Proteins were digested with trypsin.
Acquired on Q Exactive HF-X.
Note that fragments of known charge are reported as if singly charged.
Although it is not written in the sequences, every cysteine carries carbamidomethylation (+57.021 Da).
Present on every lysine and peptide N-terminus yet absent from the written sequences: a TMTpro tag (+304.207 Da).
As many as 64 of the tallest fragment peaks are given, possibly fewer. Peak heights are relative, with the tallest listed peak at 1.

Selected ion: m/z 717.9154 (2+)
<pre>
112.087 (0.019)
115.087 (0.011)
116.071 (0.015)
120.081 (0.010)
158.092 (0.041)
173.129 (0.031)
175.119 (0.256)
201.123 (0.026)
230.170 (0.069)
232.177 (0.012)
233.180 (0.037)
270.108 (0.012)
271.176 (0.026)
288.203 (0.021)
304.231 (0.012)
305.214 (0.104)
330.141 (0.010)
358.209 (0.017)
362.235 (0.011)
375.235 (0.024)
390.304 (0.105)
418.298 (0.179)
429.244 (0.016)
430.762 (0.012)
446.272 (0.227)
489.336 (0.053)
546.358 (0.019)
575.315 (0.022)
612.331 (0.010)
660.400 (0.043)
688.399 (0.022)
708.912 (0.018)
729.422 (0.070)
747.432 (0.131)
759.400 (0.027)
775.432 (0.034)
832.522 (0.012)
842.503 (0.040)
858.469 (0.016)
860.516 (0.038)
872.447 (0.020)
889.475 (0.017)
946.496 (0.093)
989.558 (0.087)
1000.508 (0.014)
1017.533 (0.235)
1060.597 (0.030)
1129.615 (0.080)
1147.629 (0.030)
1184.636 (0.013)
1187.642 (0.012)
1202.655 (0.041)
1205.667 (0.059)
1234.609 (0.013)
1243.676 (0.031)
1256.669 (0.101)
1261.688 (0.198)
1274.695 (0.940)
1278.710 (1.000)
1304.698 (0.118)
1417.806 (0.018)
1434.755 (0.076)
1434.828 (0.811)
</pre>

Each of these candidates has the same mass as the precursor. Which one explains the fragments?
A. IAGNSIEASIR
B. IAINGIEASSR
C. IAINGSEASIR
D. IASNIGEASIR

Selected: A, IAGNSIEASIR. The b and y ion matches total 19 for A, 5 for B, 13 for C and 13 for D.

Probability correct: 0.99
Annotated peaks: y1 (175.119), y2 (288.203), y3 (375.235), y4 (446.272), y5 (575.315), y6 (688.399), y7 (775.432), y8 (889.475), y9 (946.496), y10 (1017.533), b1 (418.298), b2 (489.336), b3 (546.358), b4 (660.400), b5 (747.432), b6 (860.516), b7 (989.558), b8 (1060.597), b9 (1147.629), y1-NH3 (158.092), y2-NH3 (271.176), y3-NH3 (358.209), y4-NH3 (429.244), y8-NH3 (872.447), y10-NH3 (1000.508), b5-H2O (729.422), b6-H2O (842.503), b9-H2O (1129.615), b10-NH3 (1243.676), a1 (390.304), a6 (832.522), precursor-H2O²⁺ (708.912), precursor (1434.828), int(AGNS) (330.141), imm R-NH3 (112.087), intact tag (305.214)